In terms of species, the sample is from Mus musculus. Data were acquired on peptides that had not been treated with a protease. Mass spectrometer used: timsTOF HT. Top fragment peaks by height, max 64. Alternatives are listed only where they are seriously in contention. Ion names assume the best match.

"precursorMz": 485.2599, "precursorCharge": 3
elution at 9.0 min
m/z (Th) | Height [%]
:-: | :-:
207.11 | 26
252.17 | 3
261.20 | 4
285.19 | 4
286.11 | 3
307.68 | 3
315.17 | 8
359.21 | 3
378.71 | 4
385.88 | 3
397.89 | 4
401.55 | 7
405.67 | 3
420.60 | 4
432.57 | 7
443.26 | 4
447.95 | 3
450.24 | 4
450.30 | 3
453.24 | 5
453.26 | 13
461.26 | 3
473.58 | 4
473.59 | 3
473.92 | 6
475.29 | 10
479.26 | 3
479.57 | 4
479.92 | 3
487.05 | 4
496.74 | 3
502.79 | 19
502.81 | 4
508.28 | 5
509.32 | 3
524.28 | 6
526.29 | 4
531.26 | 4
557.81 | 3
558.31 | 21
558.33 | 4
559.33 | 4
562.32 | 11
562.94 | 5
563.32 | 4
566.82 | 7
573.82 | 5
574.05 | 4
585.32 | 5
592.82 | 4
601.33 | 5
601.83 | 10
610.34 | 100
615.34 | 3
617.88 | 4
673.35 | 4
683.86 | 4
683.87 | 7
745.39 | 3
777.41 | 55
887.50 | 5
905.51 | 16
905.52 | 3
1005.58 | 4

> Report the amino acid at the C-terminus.
Lysine (K).

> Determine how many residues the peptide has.
A total of 13 residues.

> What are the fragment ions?
y(4) (475.29) | y(5) +S (562.32) | y(7) +SQ (777.41) | y(8) +K (905.51) | y(8)²⁺ (453.26) | y(9)²⁺ +V (502.79) | y(10)²⁺ +Q (566.82) | y(11)²⁺ +S (610.34) | y(12)²⁺ +F (683.87) | y(8)-H2O (887.50) | y(10)-H2O²⁺ (557.81) | y(10)-NH3²⁺ (558.31) | y(11)-H2O²⁺ (601.33) | y(11)-NH3²⁺ (601.83) | b(5)-H2O (531.26) | a(2) (207.11) | p-H2O³⁺ (479.26) | int. SQV (315.17) | int. SQVK (443.26)

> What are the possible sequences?
SFSQVKSQSSQLK (99%)

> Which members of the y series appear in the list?
y4, y5, y7, y8, y9, y10, y11 and y12.